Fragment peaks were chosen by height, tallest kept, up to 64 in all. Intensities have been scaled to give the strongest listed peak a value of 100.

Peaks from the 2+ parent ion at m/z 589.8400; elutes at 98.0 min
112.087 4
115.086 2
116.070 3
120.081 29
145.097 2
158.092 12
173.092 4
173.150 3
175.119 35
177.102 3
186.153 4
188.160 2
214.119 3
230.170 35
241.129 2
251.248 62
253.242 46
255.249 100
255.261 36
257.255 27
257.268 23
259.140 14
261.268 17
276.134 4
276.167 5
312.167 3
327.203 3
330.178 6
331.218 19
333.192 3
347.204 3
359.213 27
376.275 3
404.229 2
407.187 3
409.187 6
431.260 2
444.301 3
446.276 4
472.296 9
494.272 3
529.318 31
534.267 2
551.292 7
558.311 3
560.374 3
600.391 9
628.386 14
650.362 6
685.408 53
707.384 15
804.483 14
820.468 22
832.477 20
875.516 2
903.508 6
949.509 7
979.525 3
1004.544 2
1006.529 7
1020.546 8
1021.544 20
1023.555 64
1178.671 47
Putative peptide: [TMT6plex]-ELGVGFATR
Assignment confidence: 99%
Theoretical neutral mass: 1177.6658 Da | Error: -0.3 ppm | Share of listed intensity explained: 49% | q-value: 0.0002 | Source protein: Cellular retinoic acid-binding protein 1 (A0A3Q2CK43)
Interpreted peaks: 112.087: R-NH3 immonium; 120.081: F immonium; 158.092: y1-NH3; 175.119: y1; 214.119: internal-GVG; 230.170: cleaved tag; 259.140: y2-NH3; 276.134: internal-GFA; 276.167: y2; 327.203: internal-LGVG; 330.178: y3-NH3; 331.218: a1; 347.204: y3; 359.213: b1; 444.301: a2; 472.296: b2; 494.272: y4; 529.318: b3; 534.267: y5-NH3; 551.292: y5; 600.391: a4; 628.386: b4; 650.362: y6; 685.408: b5; 707.384: y7; 804.483: a6; 820.468: y8; 832.477: b6; 875.516: a7; 903.508: b7; 1178.671: precursor

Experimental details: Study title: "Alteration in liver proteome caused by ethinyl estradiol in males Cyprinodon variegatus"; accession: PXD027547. organism=Cyprinodon variegatus. The sample: run type: fraction series; material: liver; sex: male; TMT mix: 5 ethinyl estradiol 100 ng/L pools and 5 solvent control (DMSO) pools; time: 7 days exposure. Cleavage enzyme: trypsin. The instrument used was LTQ Orbitrap Elite.